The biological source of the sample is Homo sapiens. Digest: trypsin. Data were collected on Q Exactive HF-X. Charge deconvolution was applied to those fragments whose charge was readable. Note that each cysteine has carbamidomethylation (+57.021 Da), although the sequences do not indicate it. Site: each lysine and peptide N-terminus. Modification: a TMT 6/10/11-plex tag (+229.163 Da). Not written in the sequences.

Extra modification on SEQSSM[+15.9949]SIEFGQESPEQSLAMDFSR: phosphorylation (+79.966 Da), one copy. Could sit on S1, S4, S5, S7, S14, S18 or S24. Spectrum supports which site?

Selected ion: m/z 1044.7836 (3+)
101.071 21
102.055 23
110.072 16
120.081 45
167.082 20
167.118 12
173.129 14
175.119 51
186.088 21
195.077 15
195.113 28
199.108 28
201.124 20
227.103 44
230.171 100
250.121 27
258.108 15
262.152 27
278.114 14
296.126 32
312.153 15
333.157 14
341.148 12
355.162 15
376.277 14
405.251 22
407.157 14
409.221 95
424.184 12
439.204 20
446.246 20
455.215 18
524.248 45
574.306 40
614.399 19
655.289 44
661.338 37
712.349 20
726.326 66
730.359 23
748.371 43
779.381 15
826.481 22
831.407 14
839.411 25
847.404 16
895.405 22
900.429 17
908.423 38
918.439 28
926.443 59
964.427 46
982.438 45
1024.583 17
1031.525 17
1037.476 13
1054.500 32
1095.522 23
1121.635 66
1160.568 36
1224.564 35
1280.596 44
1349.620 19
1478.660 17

The assignment to S14 agrees with y8 at 926.443, y9 at 1054.500 and y11 at 1280.596, while the assignment to S18 does not. The ion evidence from b7 at 982.438, b8 at 1095.522 and b9 at 1224.564 matches a modified S14 and not a modification on S7. For b5 at 748.371, b7 at 982.438 and b9 at 1224.564, S14 gives a match and placement on S5 gives none. Position of the modification: S14. Written out: SEQSSM[+15.9949]SIEFGQES[+79.9663]PEQSLAMDFSR.

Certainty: almost certain
Peak labels: 101.071 [imm. Q], 102.055 [imm. E], 120.081 [imm. F], 173.129 [int. SI-CO], 175.119 [y1], 186.088 [int. GQ], 199.108 [int. PE-CO], 201.124 [int. SI], 227.103 [int. PE], 230.171 [cleaved tag], 258.108 [int. EQ], 262.152 [y2], 333.157 [int. FGQ], 355.162 [int. PEQ], 409.221 [y3], 446.246 [b2], 455.215 [y8-NH3²⁺], 524.248 [y4], 574.306 [b3], 655.289 [y5], 661.338 [b4], 726.326 [y6], 730.359 [b5-H2O], 748.371 [b5], 831.407 [b6-CH4SO], 839.411 [y7], 895.405 [b6], 918.439 [b7-CH4SO], 926.443 [y8], 964.427 [b7-H2O], 982.438 [b7], 1031.525 [b8-CH4SO], 1037.476 [y9-NH3], 1054.500 [y9], 1095.522 [b8], 1160.568 [b9-CH4SO], 1224.564 [b9], 1280.596 [y11], 1349.620 [y12-H3PO4], 1478.660 [y13-H3PO4]